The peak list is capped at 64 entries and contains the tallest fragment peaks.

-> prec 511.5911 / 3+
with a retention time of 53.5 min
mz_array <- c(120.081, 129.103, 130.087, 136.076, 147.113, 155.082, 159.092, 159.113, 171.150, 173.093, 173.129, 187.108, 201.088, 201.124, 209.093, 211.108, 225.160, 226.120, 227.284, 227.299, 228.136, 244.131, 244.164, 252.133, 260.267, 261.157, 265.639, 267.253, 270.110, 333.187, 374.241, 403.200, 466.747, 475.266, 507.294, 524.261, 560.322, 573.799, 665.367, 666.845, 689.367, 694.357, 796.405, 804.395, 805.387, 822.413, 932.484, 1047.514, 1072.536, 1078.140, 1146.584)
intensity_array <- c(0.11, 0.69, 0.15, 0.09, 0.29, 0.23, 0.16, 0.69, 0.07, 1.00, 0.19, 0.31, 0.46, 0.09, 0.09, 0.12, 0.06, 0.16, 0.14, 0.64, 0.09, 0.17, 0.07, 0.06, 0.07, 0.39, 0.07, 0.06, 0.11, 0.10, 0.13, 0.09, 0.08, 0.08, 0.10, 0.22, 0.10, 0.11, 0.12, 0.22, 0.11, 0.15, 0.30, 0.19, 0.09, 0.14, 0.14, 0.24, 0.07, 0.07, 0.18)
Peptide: AESVVDKN(+0.98)EWINK (99%)
Mods: deamidation on N8
Elemental formula: C67H105N17O24
Cleavages seen: 10 of 12
Annotation:
ion	m/z
y1-H2O+	129.103
y1-NH3+	130.087
y1+	147.113
immonium W	159.092
int. SV-CO	159.113
a2+	173.093
int. SV	187.108
b2+	201.088
int. IN	228.136
y2-NH3+	244.131
y2+	261.157
b3-H2O+	270.110
y3+	374.241
y7++	466.747
y8++	524.261
y4+	560.322
y9++	573.799
y11++	666.845
y5+	689.367
y6+	804.395
y7+	932.484
y8+	1047.514
y9+	1146.584

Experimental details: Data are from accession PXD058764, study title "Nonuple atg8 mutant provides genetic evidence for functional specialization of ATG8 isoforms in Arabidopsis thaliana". Organism: Arabidopsis thaliana. Recorded for this sample: strain: Col-0; material: seedlings, 7-day-old; extract: streptavidin pull-down of biotinylated proteins, on-bead trypsin digest. The digestion used trypsin. Measured on Orbitrap Exploris 480 (HCD).